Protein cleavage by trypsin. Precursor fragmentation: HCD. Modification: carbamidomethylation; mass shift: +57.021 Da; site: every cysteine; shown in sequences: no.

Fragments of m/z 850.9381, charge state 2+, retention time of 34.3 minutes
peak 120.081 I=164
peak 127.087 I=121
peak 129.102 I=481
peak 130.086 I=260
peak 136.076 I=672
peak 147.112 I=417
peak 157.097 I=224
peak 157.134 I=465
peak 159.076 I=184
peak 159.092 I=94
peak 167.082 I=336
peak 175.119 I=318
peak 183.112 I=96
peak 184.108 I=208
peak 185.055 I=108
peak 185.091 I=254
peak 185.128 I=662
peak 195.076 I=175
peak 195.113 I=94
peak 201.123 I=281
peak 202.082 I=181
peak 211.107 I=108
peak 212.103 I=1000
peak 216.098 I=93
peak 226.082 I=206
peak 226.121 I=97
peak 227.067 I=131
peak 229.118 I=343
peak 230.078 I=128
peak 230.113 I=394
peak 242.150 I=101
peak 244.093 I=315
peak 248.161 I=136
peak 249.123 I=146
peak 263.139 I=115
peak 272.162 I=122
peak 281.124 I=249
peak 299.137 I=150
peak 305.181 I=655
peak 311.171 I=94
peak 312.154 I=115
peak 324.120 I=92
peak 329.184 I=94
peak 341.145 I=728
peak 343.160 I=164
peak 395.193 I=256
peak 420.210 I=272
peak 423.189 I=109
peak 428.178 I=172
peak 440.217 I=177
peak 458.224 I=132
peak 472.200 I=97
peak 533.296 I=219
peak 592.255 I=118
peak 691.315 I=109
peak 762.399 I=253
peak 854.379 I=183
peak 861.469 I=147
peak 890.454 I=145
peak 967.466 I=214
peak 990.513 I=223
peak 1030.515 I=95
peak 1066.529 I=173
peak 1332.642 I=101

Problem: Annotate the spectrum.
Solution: 147.112 -> y1, 248.161 -> y2, 305.181 -> y3, 420.210 -> y4, 533.296 -> y5, 762.399 -> y7, 861.469 -> y8, 990.513 -> y9, 185.128 -> b2, 272.162 -> b3, 129.102 -> y1-H2O, 130.086 -> y1-NH3, 157.134 -> a2, 281.124 -> int(SPN-H2O), 299.137 -> int(SPN), 311.171 -> int(VTQ-H2O), 329.184 -> int(VTQ), 341.145 -> int(PNE), 343.160 -> int(NEV), 428.178 -> int(SPNE), 440.217 -> int(PNEV), 458.224 -> int(EVTQ), 472.200 -> int(NEVE)

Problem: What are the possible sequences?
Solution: IASPNEVEVTQLDGTK
Confidence in the match: 0.99

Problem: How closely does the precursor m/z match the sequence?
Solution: Calculation gives m/z 850.9387, hence an error of -0.7 ppm.